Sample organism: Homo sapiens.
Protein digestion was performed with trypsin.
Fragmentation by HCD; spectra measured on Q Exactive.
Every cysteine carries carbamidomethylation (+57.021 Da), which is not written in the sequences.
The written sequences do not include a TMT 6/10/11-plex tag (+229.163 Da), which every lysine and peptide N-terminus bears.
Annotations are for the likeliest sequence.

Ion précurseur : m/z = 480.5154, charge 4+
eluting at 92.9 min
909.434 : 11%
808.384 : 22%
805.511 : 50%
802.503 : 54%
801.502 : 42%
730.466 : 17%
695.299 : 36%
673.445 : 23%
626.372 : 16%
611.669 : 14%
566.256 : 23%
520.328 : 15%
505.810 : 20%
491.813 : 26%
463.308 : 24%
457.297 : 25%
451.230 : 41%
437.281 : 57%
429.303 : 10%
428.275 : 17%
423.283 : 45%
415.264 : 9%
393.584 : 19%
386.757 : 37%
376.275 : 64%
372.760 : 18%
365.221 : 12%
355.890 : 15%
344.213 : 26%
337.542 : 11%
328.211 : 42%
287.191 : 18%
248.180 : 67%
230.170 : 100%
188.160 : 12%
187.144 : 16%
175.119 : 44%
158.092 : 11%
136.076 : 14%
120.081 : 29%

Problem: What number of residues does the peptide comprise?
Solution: It contains 12 residues.

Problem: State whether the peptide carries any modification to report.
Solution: Yes. The peptide carries the following: deamidation on Q11.

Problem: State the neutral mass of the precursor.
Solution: It is 1918.032 Da, since (m/z − 1.00728) × 4 gives that value.

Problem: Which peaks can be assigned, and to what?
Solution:
175.119	y1 +R
451.230	y3 +FQ[Deamidated]
566.256	y4 +D
695.299	y5 +E
808.384	y6 +L
909.434	y7 +T
386.757	b3^2 +KGQ
437.281	b4^2 +T
505.810	b5^2 +H
337.542	b5^3
158.092	y1-NH3
428.275	b4-H2O^2
120.081	immonium F
230.170	tag ion

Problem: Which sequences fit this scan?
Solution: KGQTHTLEDFQ[Deamidated]R, 98%

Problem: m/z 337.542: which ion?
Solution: m/z 337.542 is b5^3: the first 5 residues (KGQTH), charge 3+.

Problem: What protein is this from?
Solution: 3-hydroxyacyl-CoA dehydrogenase type-2 (HSD17B10, Q99714), residues 105 to 116.

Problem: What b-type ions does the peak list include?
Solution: b3, b4 and b5.